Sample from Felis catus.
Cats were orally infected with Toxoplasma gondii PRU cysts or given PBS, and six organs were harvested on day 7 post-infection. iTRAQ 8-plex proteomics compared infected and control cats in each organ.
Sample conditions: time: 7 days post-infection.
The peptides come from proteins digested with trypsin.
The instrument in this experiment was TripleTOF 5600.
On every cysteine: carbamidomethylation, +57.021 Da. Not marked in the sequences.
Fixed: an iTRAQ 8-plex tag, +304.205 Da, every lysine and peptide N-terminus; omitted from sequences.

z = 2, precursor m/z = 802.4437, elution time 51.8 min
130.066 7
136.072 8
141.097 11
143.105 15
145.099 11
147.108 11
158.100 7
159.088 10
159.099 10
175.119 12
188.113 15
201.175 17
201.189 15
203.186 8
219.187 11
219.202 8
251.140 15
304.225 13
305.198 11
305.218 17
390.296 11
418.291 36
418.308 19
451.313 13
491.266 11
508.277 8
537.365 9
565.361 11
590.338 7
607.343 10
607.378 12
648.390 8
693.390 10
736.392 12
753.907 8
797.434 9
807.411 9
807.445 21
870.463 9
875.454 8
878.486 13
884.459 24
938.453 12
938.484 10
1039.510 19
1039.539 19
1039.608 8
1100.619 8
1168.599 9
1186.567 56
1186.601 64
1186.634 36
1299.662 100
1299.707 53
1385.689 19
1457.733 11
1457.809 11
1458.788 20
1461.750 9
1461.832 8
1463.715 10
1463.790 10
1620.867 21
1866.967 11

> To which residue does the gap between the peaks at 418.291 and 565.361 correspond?
For a gap of 147.070, the match is phenylalanine (F), with residue mass 147.068.

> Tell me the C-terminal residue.
Residue: arginine (R).

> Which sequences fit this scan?
IFTMAEVYGIR (almost certain)

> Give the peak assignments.
1186.601 = y10, 418.291 = b1, 807.445 = y7, 1039.510 = y9, 175.119 = y1, 736.392 = y6, 491.266 = y4-NH3, 565.361 = b2, 390.296 = a1, 938.484 = y8, 537.365 = a2, 1168.599 = y10-H2O, 648.390 = b3-H2O, 590.338 = y5-NH3

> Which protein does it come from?
Importin N-terminal domain-containing protein (IPO9, A0ABI7WAX5), residues 196 to 206.